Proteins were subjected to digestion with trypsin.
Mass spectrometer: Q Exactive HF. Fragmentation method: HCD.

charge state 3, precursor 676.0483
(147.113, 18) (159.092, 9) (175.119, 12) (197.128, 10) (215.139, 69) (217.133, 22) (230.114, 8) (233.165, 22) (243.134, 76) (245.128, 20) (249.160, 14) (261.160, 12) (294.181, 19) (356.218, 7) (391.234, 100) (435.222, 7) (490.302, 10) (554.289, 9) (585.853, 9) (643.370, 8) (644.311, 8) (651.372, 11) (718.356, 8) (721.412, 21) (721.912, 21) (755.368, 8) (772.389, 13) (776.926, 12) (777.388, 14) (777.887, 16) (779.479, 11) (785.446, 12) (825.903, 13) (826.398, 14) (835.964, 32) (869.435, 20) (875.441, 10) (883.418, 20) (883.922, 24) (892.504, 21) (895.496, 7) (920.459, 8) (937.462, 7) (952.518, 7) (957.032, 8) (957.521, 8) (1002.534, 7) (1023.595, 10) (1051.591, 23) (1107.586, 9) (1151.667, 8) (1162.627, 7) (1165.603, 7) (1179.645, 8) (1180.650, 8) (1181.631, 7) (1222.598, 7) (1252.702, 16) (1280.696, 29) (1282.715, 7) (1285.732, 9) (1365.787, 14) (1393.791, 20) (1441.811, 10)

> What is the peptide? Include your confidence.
{"IEITQGVDSARPIGVVPFK": "almost certain"}

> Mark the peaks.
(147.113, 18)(y(1)+) (159.092, 9)(none) (175.119, 12)(none) (197.128, 10)(internal-VP) (215.139, 69)(a(2)+) (217.133, 22)(internal-PF-CO) (230.114, 8)(internal-TQ) (233.165, 22)(none) (243.134, 76)(b(2)+) (245.128, 20)(internal-PF) (249.160, 14)(none) (261.160, 12)(none) (294.181, 19)(y(2)+) (356.218, 7)(b(3)+) (391.234, 100)(y(3)+) (435.222, 7)(none) (490.302, 10)(y(4)+) (554.289, 9)(none) (585.853, 9)(y(11)++) (643.370, 8)(y(12)++) (644.311, 8)(none) (651.372, 11)(none) (718.356, 8)(none) (721.412, 21)(y(14)++) (721.912, 21)(y(14)++ isotope) (755.368, 8)(none) (772.389, 13)(none) (776.926, 12)(y(15)-NH3++) (777.388, 14)(none) (777.887, 16)(none) (779.479, 11)(none) (785.446, 12)(y(15)++) (825.903, 13)(none) (826.398, 14)(none) (835.964, 32)(y(16)++) (869.435, 20)(none) (875.441, 10)(none) (883.418, 20)(none) (883.922, 24)(none) (892.504, 21)(y(17)++) (895.496, 7)(none) (920.459, 8)(none) (937.462, 7)(none) (952.518, 7)(none) (957.032, 8)(y(18)++) (957.521, 8)(none) (1002.534, 7)(none) (1023.595, 10)(none) (1051.591, 23)(none) (1107.586, 9)(none) (1151.667, 8)(none) (1162.627, 7)(none) (1165.603, 7)(none) (1179.645, 8)(none) (1180.650, 8)(none) (1181.631, 7)(none) (1222.598, 7)(none) (1252.702, 16)(none) (1280.696, 29)(none) (1282.715, 7)(none) (1285.732, 9)(y(12)+) (1365.787, 14)(none) (1393.791, 20)(none) (1441.811, 10)(y(14)+)